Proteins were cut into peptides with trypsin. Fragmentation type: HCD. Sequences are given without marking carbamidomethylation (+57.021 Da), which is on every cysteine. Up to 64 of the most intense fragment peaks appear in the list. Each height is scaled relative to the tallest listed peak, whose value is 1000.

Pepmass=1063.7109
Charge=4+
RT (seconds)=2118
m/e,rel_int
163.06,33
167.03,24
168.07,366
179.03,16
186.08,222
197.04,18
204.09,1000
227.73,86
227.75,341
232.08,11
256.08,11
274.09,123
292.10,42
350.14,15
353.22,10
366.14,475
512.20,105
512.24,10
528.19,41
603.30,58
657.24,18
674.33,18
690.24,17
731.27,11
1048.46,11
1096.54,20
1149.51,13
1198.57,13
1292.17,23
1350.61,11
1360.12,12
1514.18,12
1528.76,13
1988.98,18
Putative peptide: AVISLLN[+2262.8143]ETMNEAPEETK
Match confidence: 0.90
Precursor error: +5.4 ppm
Explained intensity: 79%
Bonds covered: 4 of 17
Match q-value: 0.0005
Stretches of unproven order: A1-E8, M10-E12, P14-K18
Peak assignments:
603.30 y5
674.33 y6
1048.46 y9
1149.51 y10
353.22 b4-H2O
168.07 oxonium HexNAc-2H2O
186.08 oxonium HexNAc-H2O
204.09 oxonium HexNAc
274.09 oxonium NeuAc-H2O
292.10 oxonium NeuAc
366.14 oxonium HexHexNAc
512.20 oxonium HexHexNAcFuc
528.19 oxonium Hex2HexNAc
657.24 oxonium HexHexNAcNeuAc
1096.54 Y1²⁺
1360.12 Y4²⁺
1988.98 Y0